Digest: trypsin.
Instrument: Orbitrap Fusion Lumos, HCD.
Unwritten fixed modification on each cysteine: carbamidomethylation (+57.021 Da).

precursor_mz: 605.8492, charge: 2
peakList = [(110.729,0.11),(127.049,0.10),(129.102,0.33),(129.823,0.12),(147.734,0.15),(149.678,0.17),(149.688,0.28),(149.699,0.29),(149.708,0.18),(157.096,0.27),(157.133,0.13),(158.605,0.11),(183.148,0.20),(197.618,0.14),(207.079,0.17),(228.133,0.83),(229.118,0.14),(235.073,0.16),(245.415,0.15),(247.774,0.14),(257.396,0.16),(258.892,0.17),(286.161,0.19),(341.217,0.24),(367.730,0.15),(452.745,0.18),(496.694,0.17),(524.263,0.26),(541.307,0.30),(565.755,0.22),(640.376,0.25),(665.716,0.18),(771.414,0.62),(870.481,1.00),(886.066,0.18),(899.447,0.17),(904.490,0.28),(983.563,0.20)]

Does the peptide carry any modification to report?
None to report.

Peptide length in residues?
Its length is 12 residues.

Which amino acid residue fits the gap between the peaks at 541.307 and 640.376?
Gap 99.069: valine (V), residue mass 99.068.

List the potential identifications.
GVAIVMVGHVTK
Certainty: secure, 99%

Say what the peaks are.
a2	129.10
b2	157.10
b3	228.13
b4	341.22
y5	541.31
y6	640.38
y7	771.41
y8	870.48
y9	983.56